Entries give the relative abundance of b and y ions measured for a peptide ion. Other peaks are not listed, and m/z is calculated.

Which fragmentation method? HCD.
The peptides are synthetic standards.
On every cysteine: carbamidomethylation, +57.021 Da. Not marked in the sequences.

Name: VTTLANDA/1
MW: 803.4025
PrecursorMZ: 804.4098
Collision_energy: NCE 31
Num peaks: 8
302.171 41 b3
319.125 27 y3
390.162 61 y4
415.255 40 b4
486.292 100 b5
503.246 24 y5
604.294 43 y6
715.362 99 b7

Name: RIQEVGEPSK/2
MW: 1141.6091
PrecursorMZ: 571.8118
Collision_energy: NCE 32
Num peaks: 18
147.113 25 y1
234.145 13 y2
270.192 1 b2
331.198 70 y3
342.195 3 b6++
398.251 2 b3
406.717 1 b7++
460.240 2 y4
517.262 6 y5
527.294 9 b4
616.330 4 y6
626.362 10 b5
683.383 14 b6
745.373 3 y7
812.426 100 b7
909.479 2 b8
986.515 2 y9
996.511 14 b9

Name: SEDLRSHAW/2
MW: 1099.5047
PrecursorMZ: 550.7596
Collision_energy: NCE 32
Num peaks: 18
205.097 48 y1
217.082 23 b2
276.134 42 y2
332.109 14 b3
385.209 21 y6++
413.193 100 y3
442.722 11 y7++
448.715 58 b8++
500.225 4 y4
507.244 7 y8++
601.294 10 b5
656.326 10 y5
688.326 15 b6
769.410 13 y6
825.385 65 b7
884.437 37 y7
896.422 32 b8
1013.480 3 y8

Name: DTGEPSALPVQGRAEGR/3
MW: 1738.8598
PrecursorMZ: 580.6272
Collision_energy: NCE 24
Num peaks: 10
217.082 5 b2
274.103 2 b3
403.146 10 b4
485.265 5 y9++
541.807 2 y10++
577.325 2 y11++
620.841 4 y12++
669.368 100 y13++
733.889 1 y14++
762.400 11 y15++

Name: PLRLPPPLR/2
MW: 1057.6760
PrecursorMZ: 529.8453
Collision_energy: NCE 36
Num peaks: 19
175.119 100 y1
211.144 18 b2
288.203 2 y2
289.195 31 b5++
337.721 40 b6++
367.245 41 b3
385.256 7 y3
386.247 12 b7++
424.777 9 y7++
442.789 2 b8++
480.329 20 b4
481.319 12 y8++
482.309 15 y4
577.382 7 b5
579.361 86 y5
674.435 7 b6
692.445 41 y6
771.488 7 b7
884.572 20 b8

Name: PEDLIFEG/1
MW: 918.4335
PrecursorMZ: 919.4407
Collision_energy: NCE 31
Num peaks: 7
227.103 14 b2
342.130 100 b3
352.150 3 y3
455.214 100 b4
568.298 20 b5
715.366 6 b6
844.409 1 b7

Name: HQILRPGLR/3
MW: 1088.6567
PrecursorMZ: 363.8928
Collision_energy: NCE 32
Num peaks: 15
175.119 33 y1
221.642 8 y4++
266.125 17 b2
288.203 2 y2
299.693 3 y5++
324.701 5 b5++
345.224 10 y3
356.235 12 y6++
379.209 12 b3
401.738 3 b7++
412.777 53 y7++
442.277 73 y4
476.806 100 y8++
492.293 3 b4
648.394 3 b5

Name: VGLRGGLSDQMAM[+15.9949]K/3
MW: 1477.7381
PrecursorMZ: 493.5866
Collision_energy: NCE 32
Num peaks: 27
147.113 33 y1
157.097 16 b2
248.617 1 y4++
294.148 51 y2
312.646 2 y5++
327.208 8 b7++
365.185 81 y3
370.159 2 y6++
370.724 7 b8++
413.675 2 y7++
426.282 7 b4
428.238 21 b9++
492.267 8 b10++
496.226 75 y4
540.325 41 b6
557.787 4 b11++
605.289 4 y11++
624.284 26 y5
653.409 100 b7
661.831 13 y12++
690.342 86 y13++
739.311 25 y6
740.441 28 b8
826.343 20 y7
855.468 62 b9
983.527 22 b10
1053.470 1 y10

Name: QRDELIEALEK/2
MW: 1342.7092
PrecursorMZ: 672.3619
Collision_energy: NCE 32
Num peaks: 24
147.113 66 y1
276.155 59 y2
285.167 6 b2
321.664 2 b5++
378.206 7 b6++
389.239 26 y3
400.194 7 b3
442.727 45 b7++
460.277 33 y4
478.246 25 b8++
529.237 14 b4
534.788 4 b9++
589.319 19 y5
599.309 2 b10++
642.321 28 b5
702.403 6 y6
755.405 32 b6
815.487 6 y7
884.447 74 b7
944.530 2 y8
955.484 100 b8
1059.557 8 y9
1068.568 67 b9
1197.611 58 b10

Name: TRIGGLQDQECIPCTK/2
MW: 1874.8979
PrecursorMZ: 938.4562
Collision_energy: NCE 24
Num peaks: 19
147.113 3 y1
248.160 6 y2
258.156 3 b2
371.240 3 b3
505.244 100 y4
618.328 4 y5
629.796 4 b11++
778.359 7 y6
809.882 2 y14++
841.453 22 b8
865.403 3 b15++
969.511 3 b9
1035.460 14 y8
1098.554 7 b10
1258.584 6 b11
1278.545 2 y10
1371.669 72 b12
1628.752 4 b14
1729.800 4 b15